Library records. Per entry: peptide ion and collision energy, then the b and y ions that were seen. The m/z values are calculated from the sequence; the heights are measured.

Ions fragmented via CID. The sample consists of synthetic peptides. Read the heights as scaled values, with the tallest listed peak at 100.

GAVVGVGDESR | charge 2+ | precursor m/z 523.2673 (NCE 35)
175.119 12 = y1
228.134 29 = b3
262.151 6 = y2
282.125 4 = y5++
327.203 33 = b4
331.659 2 = y6++
360.170 1 = y7++
384.224 18 = b5
391.194 5 = y3
409.704 21 = y8++
459.238 43 = y9++
483.293 68 = b6
494.757 8 = y10++
506.221 24 = y4
540.314 12 = b7
563.242 86 = y5
655.341 6 = b8
662.310 27 = y6
719.332 100 = y7
784.384 7 = b9
818.400 33 = y8
871.416 12 = b10
917.469 2 = y9

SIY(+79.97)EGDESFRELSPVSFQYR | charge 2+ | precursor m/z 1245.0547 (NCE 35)
466.241 1 = y3
613.309 5 = y4
691.365 2 = y11++
700.341 11 = y5
745.244 2 = b6
764.899 5 = y12++
799.410 7 = y6
808.415 20 = y13++
872.936 100 = y14++
874.287 11 = b7
896.462 41 = y7
930.450 4 = y15++
958.961 39 = y16++
983.495 31 = y8
1023.482 8 = y17++
1096.579 17 = y9
1144.997 13 = y18++
1157.999 2 = b19++
1201.539 2 = y19++
1225.621 9 = y10
1264.488 5 = b10
1381.722 2 = y11
1393.531 9 = b11
1506.615 19 = b12
1593.647 5 = b13
1615.823 2 = y13
1744.865 1 = y14
1789.768 9 = b15
1859.892 2 = y15

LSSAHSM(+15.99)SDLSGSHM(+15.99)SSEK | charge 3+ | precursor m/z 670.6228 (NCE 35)
367.661 10 = y6++
439.687 25 = y8++
450.219 5 = y4
466.693 15 = b9++
483.203 35 = y9++
496.251 20 = b5
539.745 70 = y10++
566.751 5 = b11++
595.261 5 = b12++
597.255 35 = y5
638.777 35 = b13++
640.775 10 = y12++
707.307 10 = b14++
714.292 15 = y13++
730.319 5 = b7
734.314 15 = y6
757.809 60 = y14++
780.825 20 = b15++
817.351 25 = b8
821.346 20 = y7
824.341 10 = b16++
826.338 90 = y15++
861.857 10 = y16++
878.367 40 = y8
905.373 55 = y17++
932.378 100 = b9
948.889 10 = y18++
965.399 35 = y9
1045.462 15 = b10
1132.494 5 = b11

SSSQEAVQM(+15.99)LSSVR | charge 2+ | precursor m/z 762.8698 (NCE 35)
274.187 11 = y2
361.219 46 = y3
390.162 4 = b4
418.718 1 = y7++
448.251 61 = y4
468.253 2 = y8++
519.205 13 = b5
561.336 32 = y5
568.292 2 = y10++
590.242 12 = b6
632.322 9 = y11++
675.838 25 = y12++
689.310 36 = b7
708.371 41 = y6
719.354 7 = y13++
817.369 12 = b8
836.429 100 = y7
935.498 50 = y8
964.404 16 = b9
1006.535 49 = y9
1077.488 38 = b10
1135.578 21 = y10
1164.520 38 = b11
1251.552 8 = b12
1263.636 2 = y11
1350.621 14 = b13

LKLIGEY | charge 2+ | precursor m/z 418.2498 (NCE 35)
182.081 73 = y1
242.186 31 = b2
311.124 3 = y2
327.713 4 = b6++
355.270 16 = b3
368.145 65 = y3
468.354 100 = b4
481.229 14 = y4
525.376 6 = b5
594.313 49 = y5
654.419 89 = b6
722.408 19 = y6

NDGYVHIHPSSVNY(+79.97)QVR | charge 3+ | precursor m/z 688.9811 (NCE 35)
201.627 1 = y3++
230.077 14 = b2
274.187 2 = y2
287.099 11 = b3
380.163 3 = y5++
400.190 1 = b7++
402.246 3 = y3
429.697 3 = y6++
450.162 12 = b4
468.720 9 = b8++
473.213 3 = y7++
517.246 2 = b9++
549.230 9 = b5
560.762 8 = b10++
565.255 95 = y9++
604.278 11 = b11++
633.785 15 = y10++
645.276 41 = y4
653.812 23 = b12++
710.834 3 = b13++
758.856 53 = y12++
759.319 73 = y5
799.373 17 = b7
808.391 60 = y13++
832.349 2 = b14++
858.387 11 = y6
889.922 38 = y14++
896.378 5 = b15++
918.433 100 = y15++
936.432 45 = b8
945.419 19 = y7
945.912 14 = b16++
975.947 7 = y16++
1032.451 8 = y8
1033.485 6 = b9
1129.504 19 = y9
1266.563 2 = y10

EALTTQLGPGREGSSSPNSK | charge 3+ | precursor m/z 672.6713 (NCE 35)
314.171 1 = b3
445.241 3 = y4
524.755 3 = y10++
532.273 3 = y5
562.807 4 = b11++
601.792 44 = y12++
619.305 6 = y6
627.328 5 = b12++
630.302 100 = y13++
644.325 2 = b6
655.839 2 = b13++
686.844 33 = y14++
699.355 1 = b14++
706.337 4 = y7
742.871 2 = b15++
750.874 21 = y15++
757.409 5 = b7
763.358 8 = y8
801.398 31 = y16++
814.430 3 = b8
851.921 26 = y17++
892.401 6 = y9
908.463 12 = y18++